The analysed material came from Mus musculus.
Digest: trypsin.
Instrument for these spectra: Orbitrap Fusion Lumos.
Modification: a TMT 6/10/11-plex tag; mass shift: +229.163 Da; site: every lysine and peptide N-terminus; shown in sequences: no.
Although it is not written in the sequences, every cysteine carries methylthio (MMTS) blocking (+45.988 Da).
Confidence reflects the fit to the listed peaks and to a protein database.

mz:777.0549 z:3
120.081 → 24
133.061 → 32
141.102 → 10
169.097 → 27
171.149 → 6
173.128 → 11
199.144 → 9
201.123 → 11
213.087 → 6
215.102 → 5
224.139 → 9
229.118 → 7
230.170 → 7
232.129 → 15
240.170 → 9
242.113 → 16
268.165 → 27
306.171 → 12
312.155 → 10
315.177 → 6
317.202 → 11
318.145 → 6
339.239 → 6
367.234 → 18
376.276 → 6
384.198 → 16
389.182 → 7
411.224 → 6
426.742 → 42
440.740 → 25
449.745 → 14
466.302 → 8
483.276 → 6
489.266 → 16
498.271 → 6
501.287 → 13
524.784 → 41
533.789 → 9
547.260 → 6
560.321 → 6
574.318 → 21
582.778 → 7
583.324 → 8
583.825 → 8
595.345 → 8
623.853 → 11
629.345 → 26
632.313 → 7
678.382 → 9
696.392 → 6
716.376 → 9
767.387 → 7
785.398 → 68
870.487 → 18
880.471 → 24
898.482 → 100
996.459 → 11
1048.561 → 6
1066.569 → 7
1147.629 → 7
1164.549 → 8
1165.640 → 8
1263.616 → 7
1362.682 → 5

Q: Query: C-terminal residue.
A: Asparagine [N].

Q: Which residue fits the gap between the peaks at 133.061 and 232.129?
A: Gap of 99.068 observed, consistent with residue mass 99.068 for valine (V).

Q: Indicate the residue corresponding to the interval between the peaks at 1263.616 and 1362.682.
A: Difference 99.066, in line with valine (V) (residue mass 99.068).

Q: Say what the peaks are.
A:
* 133.061 = y1+
* 232.129 = y2+
* 317.202 = b1+
* 501.287 = b3+
* 629.345 = b4+
* 716.376 = b5+
* 996.459 = b7+
* 1164.549 = b9+
* 1263.616 = b10+
* 1362.682 = b11+
* 215.102 = y2-NH3+
* 483.276 = b3-H2O+
* 785.398 = b6-H3PO4+
* 898.482 = b7-H3PO4+
* 1066.569 = b9-H3PO4+
* 1165.640 = b10-H3PO4+
* 268.165 = int. PAV
* 367.234 = int. PAVV
* 466.302 = int. PAVVV
* 595.345 = int. PAVVVE
* 120.081 = immonium F
* 230.170 = whole tag

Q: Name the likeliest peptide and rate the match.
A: SPSQSS(ph)LPAVVVETFSATVN
Reliability: strong

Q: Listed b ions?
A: b1, b3, b4, b5, b7, b9, b10 and b11.